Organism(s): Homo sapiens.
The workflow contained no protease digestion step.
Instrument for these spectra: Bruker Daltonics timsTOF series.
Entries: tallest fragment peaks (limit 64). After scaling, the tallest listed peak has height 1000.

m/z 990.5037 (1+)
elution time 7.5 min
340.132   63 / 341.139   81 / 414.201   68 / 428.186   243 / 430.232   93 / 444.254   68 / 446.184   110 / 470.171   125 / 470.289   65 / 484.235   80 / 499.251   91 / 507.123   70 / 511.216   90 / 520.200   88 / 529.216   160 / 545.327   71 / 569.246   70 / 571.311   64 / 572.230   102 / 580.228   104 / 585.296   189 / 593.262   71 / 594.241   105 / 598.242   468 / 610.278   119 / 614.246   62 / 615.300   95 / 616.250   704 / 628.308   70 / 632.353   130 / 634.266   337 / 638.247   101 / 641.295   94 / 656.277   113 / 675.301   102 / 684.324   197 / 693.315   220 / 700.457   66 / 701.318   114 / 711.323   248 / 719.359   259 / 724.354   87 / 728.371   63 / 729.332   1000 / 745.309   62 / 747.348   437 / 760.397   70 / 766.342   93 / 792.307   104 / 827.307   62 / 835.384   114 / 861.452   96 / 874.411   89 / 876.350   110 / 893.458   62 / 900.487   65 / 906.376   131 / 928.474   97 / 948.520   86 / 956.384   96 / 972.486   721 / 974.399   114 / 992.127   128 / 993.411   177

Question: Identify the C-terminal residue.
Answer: K = lysine.

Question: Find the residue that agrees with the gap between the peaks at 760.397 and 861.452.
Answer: Gap of 101.055 observed, consistent with residue mass 101.048 for threonine (T).

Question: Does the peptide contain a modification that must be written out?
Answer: No, nothing to report.

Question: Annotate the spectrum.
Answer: y5 545.327 | y6 632.353 | y8 760.397 | y9 861.452 | b5 446.184 | b7 634.266 | b8 747.348 | b5-H2O 428.186 | b6-H2O 529.216 | b7-H2O 616.250 | b8-H2O 729.332 | a8 719.359 | p-H2O 972.486

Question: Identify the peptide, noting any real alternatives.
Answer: ETAGSTSIPK
How sure: 99%

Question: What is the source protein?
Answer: Nucleolar protein 56 (NOP56, O00567), residues 524 to 533.